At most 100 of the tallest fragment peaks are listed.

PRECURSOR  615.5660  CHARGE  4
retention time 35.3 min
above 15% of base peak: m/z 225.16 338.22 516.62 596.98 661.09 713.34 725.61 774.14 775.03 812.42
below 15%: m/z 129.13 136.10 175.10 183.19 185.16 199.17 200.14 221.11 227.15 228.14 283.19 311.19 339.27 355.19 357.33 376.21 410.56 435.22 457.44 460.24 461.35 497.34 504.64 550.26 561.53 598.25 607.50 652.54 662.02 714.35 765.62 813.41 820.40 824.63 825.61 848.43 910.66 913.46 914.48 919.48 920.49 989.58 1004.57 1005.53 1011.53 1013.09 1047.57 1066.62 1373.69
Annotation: [(136.10, "imm Y"), (175.10, "y1"), (225.16, "b2"), (338.22, "b3"), (357.33, "b6(2+)"), (435.22, "b4"), (457.44, "b8(2+)"), (516.62, "y13(3+)"), (561.53, "y9(2+) or b10-H2O(2+)"), (596.98, "y10(2+)"), (598.25, "b5"), (661.09, "y11(2+) or b12-H2O(2+)"), (713.34, "b6"), (714.35, "b6 iso1"), (725.61, "y12(2+)"), (774.14, "y13(2+)"), (812.42, "b7"), (813.41, "b7 iso1"), (824.63, "y14(2+)"), (913.46, "b8"), (914.48, "b8 iso1"), (1013.09, "y17(2+)")]
First choice: SHLPYDVTPEQALSHPEVQRR [99%]
Elemental formula: C107H167N33O34 | Precursor mass error: -0.2 ppm | Share of listed intensity explained: 62% | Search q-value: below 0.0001 | Measured neutral mass: 2458.235 Da

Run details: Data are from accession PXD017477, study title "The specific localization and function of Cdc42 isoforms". Species: Homo sapiens. Conditions of this sample: strain: HEK; material: cell lysate; extract: GFP-Trap immunoprecipitation, on-bead trypsin/LysC digest; time: 2 days after transfection. The proteins had been digested by trypsin. Peptides were fragmented with HCD and the spectra were recorded on Orbitrap Fusion. Fragment masses are of low resolution, good to about 0.5 m/z.